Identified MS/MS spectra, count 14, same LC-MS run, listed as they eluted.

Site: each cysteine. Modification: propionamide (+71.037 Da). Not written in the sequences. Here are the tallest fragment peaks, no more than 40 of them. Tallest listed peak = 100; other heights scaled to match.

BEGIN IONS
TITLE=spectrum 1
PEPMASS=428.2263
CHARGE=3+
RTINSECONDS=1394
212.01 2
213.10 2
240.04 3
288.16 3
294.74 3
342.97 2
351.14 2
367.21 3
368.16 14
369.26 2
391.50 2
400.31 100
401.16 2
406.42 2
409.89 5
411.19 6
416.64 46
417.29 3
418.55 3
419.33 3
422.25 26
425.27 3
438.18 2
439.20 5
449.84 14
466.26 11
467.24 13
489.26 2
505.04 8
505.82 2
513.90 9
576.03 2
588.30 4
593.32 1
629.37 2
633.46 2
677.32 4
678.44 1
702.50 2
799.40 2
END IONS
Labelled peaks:
| m/z | ion |
|---|---|
| 288.16 | y2 |
| 425.27 | y3 |
| 213.10 | y3 2+ |
| 588.30 | y4 |
| 702.50 | y5 |
| 799.40 | y6 |
| 400.31 | y6 2+ |
| 449.84 | y7 2+ |
| 513.90 | y8 2+ |
| 240.04 | b2-NH3 |
| 367.21 | b3-H2O |
| 368.16 | b3-NH3 |
| 466.26 | b4-H2O |
| 467.24 | b4-NH3 |
| 677.32 | b6-H2O |
| 505.04 | y8-H2O 2+ or y8-NH3 2+ |
| 422.25 | prec-H2O 3+ |
| 369.26 | b3-NH3 isotope |
| 678.44 | b6-H2O isotope |
Call: QQQVPNYHIR
ID confidence: 99%
Formula: C56H87N19O16
Calculated monoisotopic mass: 1281.6578 Da

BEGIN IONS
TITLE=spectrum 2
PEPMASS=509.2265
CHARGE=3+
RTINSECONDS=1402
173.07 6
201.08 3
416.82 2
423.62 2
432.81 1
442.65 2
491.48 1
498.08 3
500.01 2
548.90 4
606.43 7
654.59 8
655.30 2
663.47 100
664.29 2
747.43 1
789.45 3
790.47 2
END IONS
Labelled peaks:
| m/z | ion |
|---|---|
| 416.82 | y7 2+ |
| 498.08 | y8 2+ |
| 548.90 | y9 2+ |
| 606.43 | y10 2+ |
| 663.47 | y11 2+ |
| 201.08 | b2 |
| 654.59 | y11-H2O 2+ |
| 173.07 | a2 |
Call: SINDTYGHQYGDR
ID confidence: 90%
Formula: C64H92N20O24
Calculated monoisotopic mass: 1524.6593 Da

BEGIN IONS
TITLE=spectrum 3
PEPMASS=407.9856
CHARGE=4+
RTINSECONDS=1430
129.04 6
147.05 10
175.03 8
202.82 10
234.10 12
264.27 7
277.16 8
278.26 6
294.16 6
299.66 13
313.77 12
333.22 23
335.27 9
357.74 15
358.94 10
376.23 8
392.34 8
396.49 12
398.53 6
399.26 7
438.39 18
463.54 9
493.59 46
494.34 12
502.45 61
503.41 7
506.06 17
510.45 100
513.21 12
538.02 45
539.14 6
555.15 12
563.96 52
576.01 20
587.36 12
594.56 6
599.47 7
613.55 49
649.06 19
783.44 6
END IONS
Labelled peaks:
| m/z | ion |
|---|---|
| 147.05 | y1 |
| 234.10 | y2 |
| 333.22 | y3 |
| 202.82 | y4 2+ |
| 438.39 | y8 2+ |
| 502.45 | y9 2+ |
| 335.27 | y9 3+ |
| 538.02 | y10 2+ |
| 594.56 | y11 2+ |
| 463.54 | y13 3+ |
| 506.06 | y14 3+ |
| 313.77 | b6 2+ |
| 563.96 | b10 2+ |
| 376.23 | b10 3+ |
| 613.55 | b11 2+ |
| 649.06 | b12 2+ |
| 129.04 | y1-H2O |
Call: LKAELAQDKEVAVSK
ID confidence: 99%
Formula: C71H125N19O24
Calculated monoisotopic mass: 1627.9145 Da

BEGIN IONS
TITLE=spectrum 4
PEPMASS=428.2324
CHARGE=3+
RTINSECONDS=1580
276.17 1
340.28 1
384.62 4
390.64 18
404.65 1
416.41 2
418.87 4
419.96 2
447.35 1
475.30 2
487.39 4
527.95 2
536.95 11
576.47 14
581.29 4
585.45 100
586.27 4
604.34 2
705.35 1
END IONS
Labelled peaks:
| m/z | ion |
|---|---|
| 475.30 | y4 |
| 604.34 | y5 |
| 705.35 | y6 |
| 418.87 | y7 2+ |
| 487.39 | y8 2+ |
| 536.95 | y9 2+ |
| 585.45 | y10 2+ |
| 390.64 | y10 3+ |
| 576.47 | y10-H2O 2+ |
Call: IPVHMTETINK
ID confidence: 99%
Formula: C56H95N15O17S
Calculated monoisotopic mass: 1281.6751 Da

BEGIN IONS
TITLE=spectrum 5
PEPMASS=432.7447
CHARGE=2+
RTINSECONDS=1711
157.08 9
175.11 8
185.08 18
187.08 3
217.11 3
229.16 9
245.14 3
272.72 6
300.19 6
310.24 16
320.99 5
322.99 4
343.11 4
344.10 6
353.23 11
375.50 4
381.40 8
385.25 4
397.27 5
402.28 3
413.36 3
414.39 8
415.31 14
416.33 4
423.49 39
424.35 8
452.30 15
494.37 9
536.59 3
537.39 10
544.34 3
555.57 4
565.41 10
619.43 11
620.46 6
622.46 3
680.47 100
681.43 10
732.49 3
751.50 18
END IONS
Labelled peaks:
| m/z | ion |
|---|---|
| 381.40 | y3 |
| 452.30 | y4 |
| 565.41 | y5 |
| 680.47 | y6 |
| 751.50 | y7 |
| 185.08 | b2 |
| 300.19 | b3 |
| 413.36 | b4 |
| 157.08 | a2 |
| 619.43 | a6 |
| 423.49 | prec-H2O 2+ |
| 681.43 | y6 isotope |
Call: LADLAYAK
ID confidence: 98%
Formula: C40H65N9O12
Calculated monoisotopic mass: 863.4753 Da

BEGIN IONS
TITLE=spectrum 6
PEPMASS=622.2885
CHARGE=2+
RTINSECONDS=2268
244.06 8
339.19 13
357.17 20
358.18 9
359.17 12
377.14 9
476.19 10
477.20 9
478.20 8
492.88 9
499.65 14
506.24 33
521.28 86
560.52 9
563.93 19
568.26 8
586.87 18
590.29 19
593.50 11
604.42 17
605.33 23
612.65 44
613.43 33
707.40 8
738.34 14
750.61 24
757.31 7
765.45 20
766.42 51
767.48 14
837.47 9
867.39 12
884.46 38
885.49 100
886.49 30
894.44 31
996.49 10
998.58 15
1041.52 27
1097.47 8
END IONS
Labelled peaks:
| m/z | ion |
|---|---|
| 377.14 | y3 |
| 506.24 | y4 |
| 766.42 | y6 |
| 894.44 | y7 |
| 1041.52 | y8 |
| 521.28 | y8 2+ |
| 586.87 | y9 2+ |
| 478.20 | b4 |
| 738.34 | b6 |
| 867.39 | b7 |
| 996.49 | b8 |
| 1097.47 | b9 |
| 359.17 | y3-H2O |
| 767.48 | y6 isotope |
Call: AMM(+15.99)QFLEETK
ID confidence: 99%
Formula: C53H86N12O18S2
Calculated monoisotopic mass: 1242.5624 Da

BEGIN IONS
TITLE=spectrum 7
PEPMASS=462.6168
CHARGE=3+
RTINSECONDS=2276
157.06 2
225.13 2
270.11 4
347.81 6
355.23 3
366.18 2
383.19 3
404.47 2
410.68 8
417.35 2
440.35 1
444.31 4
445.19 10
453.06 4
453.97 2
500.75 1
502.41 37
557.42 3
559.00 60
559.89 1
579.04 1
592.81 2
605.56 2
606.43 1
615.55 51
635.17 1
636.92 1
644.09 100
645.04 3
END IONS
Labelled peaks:
| m/z | ion |
|---|---|
| 445.19 | y4 |
| 417.35 | y8 2+ |
| 502.41 | y10 2+ |
| 559.00 | y11 2+ |
| 615.55 | y12 2+ |
| 410.68 | y12 3+ |
| 644.09 | y13 2+ |
| 270.11 | b3 |
| 383.19 | b4 |
| 355.23 | a4 |
Call: VGIIGITEASAVKK
ID confidence: 99%
Formula: C62H112N16O19
Calculated monoisotopic mass: 1384.8290 Da

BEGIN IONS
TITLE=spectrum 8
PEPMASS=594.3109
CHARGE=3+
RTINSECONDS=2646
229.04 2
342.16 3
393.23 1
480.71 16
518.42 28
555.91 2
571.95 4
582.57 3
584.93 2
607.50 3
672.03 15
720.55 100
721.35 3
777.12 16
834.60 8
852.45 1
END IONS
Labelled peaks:
| m/z | ion |
|---|---|
| 571.95 | y10 2+ |
| 607.50 | y11 2+ |
| 672.03 | y12 2+ |
| 720.55 | y13 2+ |
| 480.71 | y13 3+ |
| 777.12 | y14 2+ |
| 834.60 | y15 2+ |
| 229.04 | b2 |
| 342.16 | b3 |
| 518.42 | b10 2+ or y14 3+ |
Call: IDLPEAPVTVNADRDR
ID confidence: 90%
Formula: C75H125N23O27
Calculated monoisotopic mass: 1779.9115 Da

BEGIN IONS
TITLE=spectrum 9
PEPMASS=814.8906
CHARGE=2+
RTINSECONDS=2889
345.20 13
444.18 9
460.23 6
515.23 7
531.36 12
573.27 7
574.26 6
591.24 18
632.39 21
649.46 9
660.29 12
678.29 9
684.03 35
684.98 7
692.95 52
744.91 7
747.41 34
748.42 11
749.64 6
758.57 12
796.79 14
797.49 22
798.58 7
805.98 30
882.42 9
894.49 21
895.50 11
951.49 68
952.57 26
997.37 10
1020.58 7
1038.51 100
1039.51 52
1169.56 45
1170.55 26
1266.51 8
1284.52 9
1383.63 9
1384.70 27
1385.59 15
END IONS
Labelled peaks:
| m/z | ion |
|---|---|
| 345.20 | y3 |
| 444.18 | y4 |
| 531.36 | y5 |
| 632.39 | y6 |
| 747.41 | y7 |
| 894.49 | y8 |
| 951.49 | y9 |
| 1038.51 | y10 |
| 1169.56 | y11 |
| 649.46 | y12 2+ |
| 1384.70 | y13 |
| 692.95 | y13 2+ |
| 758.57 | y14 2+ |
| 460.23 | b4 |
| 591.24 | b5 |
| 678.29 | b6 |
| 882.42 | b8 |
| 997.37 | b9 |
| 1284.52 | b12 |
| 1383.63 | b13 |
| 1020.58 | y10-H2O |
| 684.03 | y13-H2O 2+ |
| 573.27 | b5-H2O |
| 660.29 | b6-H2O |
| 1266.51 | b12-H2O |
| 805.98 | prec-H2O 2+ |
| 748.42 | y7 isotope |
| 895.50 | y8 isotope |
| 952.57 | y9 isotope |
| 1039.51 | y10 isotope |
| 1170.55 | y11 isotope |
| 1385.59 | y13 isotope |
Call: IMSQMSGFDTSVVAR
ID confidence: 99%
Formula: C68H113N19O23S2
Calculated monoisotopic mass: 1627.7698 Da

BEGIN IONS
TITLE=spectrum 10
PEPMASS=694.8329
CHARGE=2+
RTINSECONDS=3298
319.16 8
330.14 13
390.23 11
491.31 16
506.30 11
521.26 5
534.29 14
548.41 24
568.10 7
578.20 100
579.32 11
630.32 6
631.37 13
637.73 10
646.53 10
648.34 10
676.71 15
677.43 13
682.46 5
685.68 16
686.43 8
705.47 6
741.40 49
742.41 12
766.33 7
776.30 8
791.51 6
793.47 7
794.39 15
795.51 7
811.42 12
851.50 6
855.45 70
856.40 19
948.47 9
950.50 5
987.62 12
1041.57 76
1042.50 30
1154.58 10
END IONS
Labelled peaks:
| m/z | ion |
|---|---|
| 319.16 | y3 |
| 390.23 | y4 |
| 491.31 | y5 |
| 578.20 | y6 |
| 741.40 | y7 |
| 855.45 | y8 |
| 1041.57 | y9 |
| 521.26 | y9 2+ |
| 1154.58 | y10 |
| 534.29 | b4 |
| 648.34 | b5 |
| 811.42 | b6 |
| 330.14 | b3-H2O |
| 630.32 | b5-H2O |
| 631.37 | b5-NH3 |
| 793.47 | b6-H2O |
| 794.39 | b6-NH3 |
| 506.30 | a4 |
| 685.68 | prec-H2O 2+ |
| 579.32 | y6 isotope |
| 742.41 | y7 isotope |
| 795.51 | b6-NH3 isotope |
| 856.40 | y8 isotope |
| 1042.50 | y9 isotope |
Call: FSIWNYSTAGSR
ID confidence: 99%
Formula: C63H89N17O19
Calculated monoisotopic mass: 1387.6521 Da

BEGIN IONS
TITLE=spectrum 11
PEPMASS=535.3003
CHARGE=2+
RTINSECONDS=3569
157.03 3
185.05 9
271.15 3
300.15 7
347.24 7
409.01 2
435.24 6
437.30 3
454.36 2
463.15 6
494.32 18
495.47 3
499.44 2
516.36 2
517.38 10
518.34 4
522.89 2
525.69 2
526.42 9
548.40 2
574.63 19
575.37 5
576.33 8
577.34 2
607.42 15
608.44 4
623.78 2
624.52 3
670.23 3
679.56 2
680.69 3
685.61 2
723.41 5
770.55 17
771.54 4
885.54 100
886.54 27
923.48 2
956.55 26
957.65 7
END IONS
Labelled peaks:
| m/z | ion |
|---|---|
| 347.24 | y3 |
| 494.32 | y4 |
| 607.42 | y5 |
| 770.55 | y6 |
| 885.54 | y7 |
| 956.55 | y8 |
| 185.05 | b2 |
| 300.15 | b3 |
| 463.15 | b4 |
| 576.33 | b5 |
| 723.41 | b6 |
| 923.48 | b8 |
| 435.24 | a4 |
| 548.40 | a5 |
| 526.42 | prec-H2O 2+ |
| 495.47 | y4 isotope |
| 577.34 | b5 isotope |
| 608.44 | y5 isotope |
| 771.54 | y6 isotope |
| 886.54 | y7 isotope |
| 957.65 | y8 isotope |
Call: IADYLFSLK
ID confidence: 99%
Formula: C52H80N10O14
Calculated monoisotopic mass: 1068.5855 Da

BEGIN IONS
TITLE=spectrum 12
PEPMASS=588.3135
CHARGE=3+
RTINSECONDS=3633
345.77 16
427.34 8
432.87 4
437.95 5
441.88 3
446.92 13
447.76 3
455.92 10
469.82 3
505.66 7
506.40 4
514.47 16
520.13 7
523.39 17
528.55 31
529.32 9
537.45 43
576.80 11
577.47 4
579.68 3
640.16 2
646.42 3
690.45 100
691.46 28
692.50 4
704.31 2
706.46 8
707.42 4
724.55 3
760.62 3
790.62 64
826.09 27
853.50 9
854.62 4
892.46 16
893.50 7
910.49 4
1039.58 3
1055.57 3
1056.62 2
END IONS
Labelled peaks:
| m/z | ion |
|---|---|
| 690.45 | y6 |
| 345.77 | y6 2+ |
| 853.50 | y7 |
| 427.34 | y7 2+ |
| 1039.58 | y8 |
| 760.62 | y12 2+ |
| 724.55 | b6 |
| 910.49 | b7 |
| 455.92 | b7 2+ |
| 537.45 | b8 2+ |
| 706.46 | b6-H2O |
| 892.46 | b7-H2O |
| 446.92 | b7-H2O 2+ |
| 1055.57 | b8-H2O |
| 528.55 | b8-H2O 2+ |
| 576.80 | b9-H2O 2+ |
| 691.46 | y6 isotope |
| 854.62 | y7 isotope |
| 1056.62 | b8-H2O isotope |
Call: ENRPLNWYPIFVSK
ID confidence: 90%
Formula: C84H123N21O21
Calculated monoisotopic mass: 1761.9202 Da

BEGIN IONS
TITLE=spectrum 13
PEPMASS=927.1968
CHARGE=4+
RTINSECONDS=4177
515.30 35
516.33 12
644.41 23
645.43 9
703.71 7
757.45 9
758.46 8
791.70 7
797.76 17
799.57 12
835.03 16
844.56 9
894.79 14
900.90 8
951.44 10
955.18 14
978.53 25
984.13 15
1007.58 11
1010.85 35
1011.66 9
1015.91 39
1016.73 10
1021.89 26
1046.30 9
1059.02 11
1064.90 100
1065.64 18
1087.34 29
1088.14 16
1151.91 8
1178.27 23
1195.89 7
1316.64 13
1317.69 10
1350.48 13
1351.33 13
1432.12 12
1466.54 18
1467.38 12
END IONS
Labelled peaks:
| m/z | ion |
|---|---|
| 515.30 | y4 |
| 644.41 | y5 |
| 757.45 | y6 |
| 844.56 | y7 |
| 1007.58 | y8 |
| 703.71 | y12 2+ |
| 1010.85 | y18 2+ |
| 1046.30 | y19 2+ |
| 1195.89 | y22 2+ |
| 797.76 | y22 3+ |
| 951.44 | b8 |
| 1316.64 | b11 |
| 1087.34 | b20 2+ |
| 1350.48 | b25 2+ |
| 1432.12 | b26 2+ |
| 516.33 | y4 isotope |
| 645.43 | y5 isotope |
| 1317.69 | b11 isotope |
Call: VPTFTELYYSDPTTAGDSNLKPETAYSLEPGWR
ID confidence: 90%
Formula: C168H245N39O56
Calculated monoisotopic mass: 3704.7522 Da

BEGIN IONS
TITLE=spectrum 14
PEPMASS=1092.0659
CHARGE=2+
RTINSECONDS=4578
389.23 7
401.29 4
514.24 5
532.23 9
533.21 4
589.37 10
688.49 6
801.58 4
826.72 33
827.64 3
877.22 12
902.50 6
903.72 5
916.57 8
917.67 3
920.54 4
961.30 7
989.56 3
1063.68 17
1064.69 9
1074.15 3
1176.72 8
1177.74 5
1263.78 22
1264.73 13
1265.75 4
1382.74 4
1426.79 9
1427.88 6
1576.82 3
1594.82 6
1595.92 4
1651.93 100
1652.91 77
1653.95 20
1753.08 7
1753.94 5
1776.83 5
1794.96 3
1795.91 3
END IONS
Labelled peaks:
| m/z | ion |
|---|---|
| 389.23 | y3 |
| 589.37 | y5 |
| 688.49 | y6 |
| 801.58 | y7 |
| 916.57 | y8 |
| 1063.68 | y9 |
| 1176.72 | y10 |
| 1263.78 | y11 |
| 1426.79 | y12 |
| 1651.93 | y14 |
| 826.72 | y14 2+ |
| 1753.08 | y15 |
| 877.22 | y15 2+ |
| 532.23 | b5 |
| 920.54 | b8 |
| 1382.74 | b12 |
| 1594.82 | b14 |
| 1794.96 | b16 |
| 514.24 | b5-H2O |
| 902.50 | b8-H2O |
| 989.56 | b9-H2O |
| 1576.82 | b14-H2O |
| 1776.83 | b16-H2O |
| 533.21 | b5 isotope |
| 917.67 | y8 isotope |
| 1064.69 | y9 isotope |
| 1177.74 | y10 isotope |
| 1264.73 | y11 isotope |
| 1427.88 | y12 isotope |
| 1595.92 | b14 isotope |
| 1652.91 | y14 isotope |
| 1753.94 | y15 isotope |
| 1795.91 | b16 isotope |
Call: MIDATPQYSIFDIVSILEK
ID confidence: 99%
Formula: C100H159N21O31S
Calculated monoisotopic mass: 2182.1232 Da

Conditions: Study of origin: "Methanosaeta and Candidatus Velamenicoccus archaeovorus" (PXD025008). Sample conditions: run type: fraction series; organism: Methanosaeta and Candidatus Velamenicoccus archaeovorus (enrichment culture); material: cells; medium: methanogenic medium with limonene as carbon source; extract: 10 000 S pellet (10kS cells); fraction: gel slice 04. The digestion used trypsin. Measured on LTQ Orbitrap Velos (CID). Fragment m/z values are accurate only to about 0.5.